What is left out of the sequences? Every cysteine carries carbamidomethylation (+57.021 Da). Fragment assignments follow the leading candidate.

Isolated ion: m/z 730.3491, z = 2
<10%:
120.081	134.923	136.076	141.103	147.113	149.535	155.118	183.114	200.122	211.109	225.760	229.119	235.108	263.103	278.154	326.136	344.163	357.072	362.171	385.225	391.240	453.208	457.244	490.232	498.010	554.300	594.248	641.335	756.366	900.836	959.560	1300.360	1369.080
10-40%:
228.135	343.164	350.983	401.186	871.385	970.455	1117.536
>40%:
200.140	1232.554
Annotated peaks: y1 +K 147.113, y2 +M 278.154, y3 +L 391.240, y4 +Y 554.300, y5 +S 641.335, y6 +D 756.366, y7 +D 871.385, y8 +V 970.455, y9 +F 1117.536, y10 +D 1232.554, b2 +NI 228.135, b3 +D 343.164, b4 +F 490.232, b2-NH3 211.109, b3-NH3 326.136, a2 200.140, int ID 229.119, int DF-CO 235.108, int DF 263.103, int DFV 362.171, F immonium 120.081, Y immonium 136.076
Interpretation: NIDFVDDSYLMK
ID confidence: 99%
Formula: C65H98N14O22S
Explained intensity: 78%
Backbone bonds with an ion: 10 of 11
Source protein: Protein FAM200C (FAM200C, Q8IZ13)
Protein positions: 481-492
Organism: Homo sapiens

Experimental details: Sample: Homo sapiens. Ion dissociation was performed by HCD.